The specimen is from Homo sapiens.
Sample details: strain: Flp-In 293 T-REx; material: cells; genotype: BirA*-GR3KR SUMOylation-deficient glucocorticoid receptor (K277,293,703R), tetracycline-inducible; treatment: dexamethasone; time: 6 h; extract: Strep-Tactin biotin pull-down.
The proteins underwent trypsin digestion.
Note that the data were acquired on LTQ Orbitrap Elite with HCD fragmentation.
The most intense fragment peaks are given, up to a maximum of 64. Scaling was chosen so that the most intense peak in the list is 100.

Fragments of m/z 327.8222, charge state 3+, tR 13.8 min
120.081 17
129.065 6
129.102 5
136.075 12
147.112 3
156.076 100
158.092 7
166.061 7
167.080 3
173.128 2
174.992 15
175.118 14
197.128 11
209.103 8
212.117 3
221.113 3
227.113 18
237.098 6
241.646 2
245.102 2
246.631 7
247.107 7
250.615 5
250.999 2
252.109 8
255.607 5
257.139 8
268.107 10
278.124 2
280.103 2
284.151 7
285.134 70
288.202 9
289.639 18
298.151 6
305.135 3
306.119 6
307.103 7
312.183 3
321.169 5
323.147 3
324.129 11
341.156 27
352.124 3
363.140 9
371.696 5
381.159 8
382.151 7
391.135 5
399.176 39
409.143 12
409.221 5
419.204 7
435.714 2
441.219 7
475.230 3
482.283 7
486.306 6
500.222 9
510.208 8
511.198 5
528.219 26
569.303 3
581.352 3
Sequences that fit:
1. FHNELNAH: confident
Modifications: none
Monoisotopic mass: 980.4464 Da
Intensity explained: 56%
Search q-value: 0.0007
Organism: Homo sapiens
Precursor neutral mass: 980.445 Da
Specificity: one end was not made by the enzyme
Order not fixed by the main ion series: F1-H2
Fragment assignments:
y1	156.076
y2	227.113
y3	341.156
b2	285.134
b3	399.176
b4	528.219
y2-18	209.103
y3-18	323.147
y3-17	324.129
b3-17	382.151
b4-18	510.208
b4-17	511.198
b4-18^2	255.607
a2	257.139
a4	500.222
internal HN	252.109
F immonium	120.081